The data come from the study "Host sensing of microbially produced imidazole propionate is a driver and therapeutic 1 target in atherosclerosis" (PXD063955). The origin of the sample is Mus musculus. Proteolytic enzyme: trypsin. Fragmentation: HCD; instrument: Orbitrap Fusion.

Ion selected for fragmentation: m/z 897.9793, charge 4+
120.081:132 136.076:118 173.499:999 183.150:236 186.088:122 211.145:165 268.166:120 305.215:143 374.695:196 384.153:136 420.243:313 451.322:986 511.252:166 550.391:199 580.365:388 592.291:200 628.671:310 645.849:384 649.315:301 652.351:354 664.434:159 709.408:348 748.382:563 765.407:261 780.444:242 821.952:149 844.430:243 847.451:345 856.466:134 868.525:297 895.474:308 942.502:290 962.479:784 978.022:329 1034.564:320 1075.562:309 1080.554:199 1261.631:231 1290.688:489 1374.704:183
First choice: (+304.21)-N(+0.98)GDGVVDIGELQQGLQSLGIPLGQDAEEK(+304.21)
Match probability: 0.98
Molecular formula: C142[13C]14H256N36[15N]4O55; Mass error: +1.8 ppm; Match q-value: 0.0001; Protein's organism: Mus musculus; Neutral mass: 3587.888 Da
Interpreted peaks: 451.322 y1, 580.365 y2, 709.408 y3, 780.444 y4, 895.474 y5, 1080.554 y7, 1290.688 y9, 645.849 y9^2, 420.243 b1, 592.291 b3, 649.315 b4, 748.382 b5, 847.451 b6, 962.479 b7, 1075.562 b8, 1261.631 b10, 1374.704 b11, 821.952 y13-H2O^2, 183.150 internal IP-CO, 186.088 internal QG, 211.145 internal IP, 268.166 internal GIP, 511.252 internal PLGQD, 305.215 tag ion